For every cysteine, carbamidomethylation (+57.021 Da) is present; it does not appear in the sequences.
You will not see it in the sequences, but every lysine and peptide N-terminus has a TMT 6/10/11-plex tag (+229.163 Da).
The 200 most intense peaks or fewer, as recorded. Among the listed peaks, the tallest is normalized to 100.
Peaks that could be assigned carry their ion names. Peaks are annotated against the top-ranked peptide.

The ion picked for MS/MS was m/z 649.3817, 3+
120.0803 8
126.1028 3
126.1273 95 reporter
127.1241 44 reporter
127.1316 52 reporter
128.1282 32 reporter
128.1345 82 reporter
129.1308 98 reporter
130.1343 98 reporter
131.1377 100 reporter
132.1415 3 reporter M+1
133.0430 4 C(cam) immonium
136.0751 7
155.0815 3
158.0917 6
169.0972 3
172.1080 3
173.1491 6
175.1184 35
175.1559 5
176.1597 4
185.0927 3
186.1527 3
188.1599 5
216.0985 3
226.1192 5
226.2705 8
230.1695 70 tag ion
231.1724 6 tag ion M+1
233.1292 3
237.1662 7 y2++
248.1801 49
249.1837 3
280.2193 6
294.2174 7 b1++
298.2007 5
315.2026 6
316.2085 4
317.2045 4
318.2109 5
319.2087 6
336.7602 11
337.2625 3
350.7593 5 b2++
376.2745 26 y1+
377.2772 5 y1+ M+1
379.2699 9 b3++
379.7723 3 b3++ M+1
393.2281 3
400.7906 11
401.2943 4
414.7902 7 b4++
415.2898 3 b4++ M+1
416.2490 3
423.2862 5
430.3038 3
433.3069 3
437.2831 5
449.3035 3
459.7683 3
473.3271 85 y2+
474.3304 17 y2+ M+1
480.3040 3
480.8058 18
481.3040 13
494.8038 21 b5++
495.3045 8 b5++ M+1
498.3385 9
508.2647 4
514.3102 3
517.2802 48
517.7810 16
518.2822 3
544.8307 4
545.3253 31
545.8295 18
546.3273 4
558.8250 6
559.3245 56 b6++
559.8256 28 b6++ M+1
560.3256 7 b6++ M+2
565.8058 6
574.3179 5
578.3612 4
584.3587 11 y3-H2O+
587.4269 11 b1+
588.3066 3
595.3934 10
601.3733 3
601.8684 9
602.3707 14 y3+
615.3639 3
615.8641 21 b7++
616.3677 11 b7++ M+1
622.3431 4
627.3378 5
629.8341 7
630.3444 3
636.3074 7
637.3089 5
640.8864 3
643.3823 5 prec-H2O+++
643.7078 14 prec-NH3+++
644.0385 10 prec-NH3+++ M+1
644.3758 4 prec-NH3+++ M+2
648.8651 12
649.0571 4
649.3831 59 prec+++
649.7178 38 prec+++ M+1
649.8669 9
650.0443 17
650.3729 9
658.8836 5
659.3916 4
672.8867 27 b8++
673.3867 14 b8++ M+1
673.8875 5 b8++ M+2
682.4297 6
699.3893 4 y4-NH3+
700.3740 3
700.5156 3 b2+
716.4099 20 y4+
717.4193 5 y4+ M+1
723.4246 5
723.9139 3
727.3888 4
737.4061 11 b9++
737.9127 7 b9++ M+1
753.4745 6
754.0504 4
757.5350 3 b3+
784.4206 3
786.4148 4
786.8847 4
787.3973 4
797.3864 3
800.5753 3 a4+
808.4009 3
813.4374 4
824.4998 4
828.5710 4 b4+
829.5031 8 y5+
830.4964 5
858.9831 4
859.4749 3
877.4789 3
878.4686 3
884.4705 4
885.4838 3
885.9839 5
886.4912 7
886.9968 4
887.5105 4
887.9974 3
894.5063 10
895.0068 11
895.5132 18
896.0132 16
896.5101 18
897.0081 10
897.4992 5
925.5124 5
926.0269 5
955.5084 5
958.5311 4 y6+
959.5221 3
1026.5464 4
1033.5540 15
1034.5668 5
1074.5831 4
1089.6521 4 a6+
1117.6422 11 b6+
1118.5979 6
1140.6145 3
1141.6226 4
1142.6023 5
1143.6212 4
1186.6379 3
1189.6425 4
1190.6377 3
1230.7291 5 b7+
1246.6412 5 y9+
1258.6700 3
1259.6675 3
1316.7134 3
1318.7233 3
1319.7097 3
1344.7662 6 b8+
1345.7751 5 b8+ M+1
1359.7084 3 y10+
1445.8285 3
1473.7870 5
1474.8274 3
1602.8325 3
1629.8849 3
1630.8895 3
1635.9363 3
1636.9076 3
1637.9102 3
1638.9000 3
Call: KIGACELNEPK
Estimated probability: 99%
Explained intensity: 60%
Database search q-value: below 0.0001
Protein match: ATP-dependent RNA helicase DHX29 (DHX29, Q7Z478)
Protein's organism: Homo sapiens
Precursor neutral mass: 1945.123 Da
Residues whose order the peaks leave open: none

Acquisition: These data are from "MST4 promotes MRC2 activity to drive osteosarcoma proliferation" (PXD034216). The biological material was derived from Homo sapiens. The sample: strain: SaOS-2; material: osteosarcoma cells; tmt mix: MST4 overexpression and empty vector control, three replicates each. Enzyme: trypsin. Instrument: Orbitrap Fusion; fragmentation: HCD.